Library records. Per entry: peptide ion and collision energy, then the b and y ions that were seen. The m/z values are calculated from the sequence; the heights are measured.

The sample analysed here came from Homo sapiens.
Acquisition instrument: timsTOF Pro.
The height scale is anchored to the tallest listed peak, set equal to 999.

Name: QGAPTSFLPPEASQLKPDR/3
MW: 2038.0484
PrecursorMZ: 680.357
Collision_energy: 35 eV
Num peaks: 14
257.124 593 b3
387.199 616 y3
515.294 482 y4
542.257 221 b6
570.804 529 y10^2
619.330 999 y11^2
749.407 656 y13^2
756.436 221 y6
792.923 488 y14^2
802.409 430 b8
843.468 366 y7
914.505 337 y8
1043.548 134 y9
1237.654 279 y11

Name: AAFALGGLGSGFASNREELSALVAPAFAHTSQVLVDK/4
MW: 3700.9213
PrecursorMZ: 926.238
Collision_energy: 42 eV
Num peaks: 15
361.187 526 b4
474.271 360 b5
474.292 571 y4
588.314 165 b7
701.398 661 b8
701.419 571 y6
706.880 969 y13^2
742.399 834 y14^2
788.451 165 y7
791.933 774 y15^2
868.424 999 b18^2
902.473 376 b11
1244.663 511 y11
1412.753 503 y13
1483.790 383 y14

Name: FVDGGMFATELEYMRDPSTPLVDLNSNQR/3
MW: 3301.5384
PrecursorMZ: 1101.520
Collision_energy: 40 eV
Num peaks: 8
247.144 416 b2
578.309 999 y10^2
607.254 433 b6
618.295 690 y5
825.360 186 b8
846.406 752 y7
1124.555 796 y19^2
1471.195 681 y26^2

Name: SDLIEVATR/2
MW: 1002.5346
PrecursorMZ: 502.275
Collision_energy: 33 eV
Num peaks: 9
276.167 173 y2
316.150 206 b3
347.204 264 y3
446.272 206 y4
558.277 165 b5
575.315 999 y5
688.399 549 y6
801.483 318 y7
916.510 206 y8

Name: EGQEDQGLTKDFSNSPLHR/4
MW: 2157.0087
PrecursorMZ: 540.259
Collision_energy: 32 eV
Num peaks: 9
425.262 655 y3
522.315 603 y4
600.810 836 y10^2
609.347 568 y5
651.333 999 y11^2
723.390 698 y6
810.422 474 y7
957.490 956 y8
1072.517 327 y9

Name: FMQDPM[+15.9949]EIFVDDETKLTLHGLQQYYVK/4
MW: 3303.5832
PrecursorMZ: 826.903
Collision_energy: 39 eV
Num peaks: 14
522.202 568 b4
568.298 792 y9^2
572.308 655 y4
766.290 448 b6
895.332 999 b7
910.999 792 y15^2
941.509 474 y7
968.512 422 y16^2
998.531 293 y8
1026.026 405 y17^2
1075.560 758 y18^2
1149.094 551 y19^2
1254.553 448 b10
1349.721 284 y11